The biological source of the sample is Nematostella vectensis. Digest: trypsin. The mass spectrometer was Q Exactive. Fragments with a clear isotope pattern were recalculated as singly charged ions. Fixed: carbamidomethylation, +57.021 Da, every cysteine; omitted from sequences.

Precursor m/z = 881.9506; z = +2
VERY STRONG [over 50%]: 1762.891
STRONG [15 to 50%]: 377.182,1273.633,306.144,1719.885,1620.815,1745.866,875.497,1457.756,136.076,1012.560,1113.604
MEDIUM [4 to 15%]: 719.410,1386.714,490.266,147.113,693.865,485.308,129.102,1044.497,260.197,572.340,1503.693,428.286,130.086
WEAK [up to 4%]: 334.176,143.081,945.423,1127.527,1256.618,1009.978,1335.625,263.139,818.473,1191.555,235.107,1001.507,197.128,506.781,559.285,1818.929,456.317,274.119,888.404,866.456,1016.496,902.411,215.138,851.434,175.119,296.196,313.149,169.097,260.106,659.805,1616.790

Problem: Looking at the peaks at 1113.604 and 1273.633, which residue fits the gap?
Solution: The gap amounts to 160.029; the matching residue is cysteine (C) with carbamidomethylation at residue mass 160.031.

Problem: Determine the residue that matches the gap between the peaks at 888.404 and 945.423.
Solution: A gap of 57.019 fits glycine (G), residue mass 57.021.

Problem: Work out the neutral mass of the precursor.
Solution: Neutral mass: 1761.887 Da; formula: (m/z − 1.00728) × 2.

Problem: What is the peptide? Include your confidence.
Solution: (carb)-VYAICTHGVFSGPALK, 85%

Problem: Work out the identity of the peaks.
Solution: y1-H2O 129.102; y1-NH3 130.086; imm. Y 136.076; b1 143.081; y1 147.113; PA internal 169.097; YA internal 235.107; y2 260.197; IC internal 274.119; b2 306.144; SGPA internal 313.149; VFS internal 334.176; b3 377.182; y4 428.286; y5 485.308; b4 490.266; y10++ 506.781; y6 572.340; y13++ 693.865; y7 719.410; y8 818.473; y9 875.497; b7 888.404; b8 945.423; y10 1012.560; a9 1016.496; b9 1044.497; y11 1113.604; b10 1191.555; y12-NH3 1256.618; y12 1273.633; b12 1335.625; y13 1386.714; y14 1457.756; b14 1503.693; b15 1616.790; y15 1620.815; precursor 1762.891